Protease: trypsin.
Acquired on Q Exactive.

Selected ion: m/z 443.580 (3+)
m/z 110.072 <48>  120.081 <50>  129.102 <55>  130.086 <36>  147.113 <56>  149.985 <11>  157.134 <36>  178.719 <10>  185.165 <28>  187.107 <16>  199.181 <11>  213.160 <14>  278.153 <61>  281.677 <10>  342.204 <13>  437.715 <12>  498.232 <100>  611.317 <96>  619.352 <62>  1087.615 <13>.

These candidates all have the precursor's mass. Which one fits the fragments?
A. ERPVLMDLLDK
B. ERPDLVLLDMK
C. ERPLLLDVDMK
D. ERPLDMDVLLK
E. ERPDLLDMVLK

B, that is, ERPDLVLLDMK. In terms of matched b and y ions, the counts are 1 for A, 5 for B, 2 for C, 2 for D and 3 for E.

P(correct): 99%
Peaks accounted for: b4 498.232; b5 611.317; y5 619.352; y2 278.153; y1 147.113; y1-H2O 129.102; y1-NH3 130.086; int. LV-CO 185.165; int. LV 213.160; int. LLD 342.204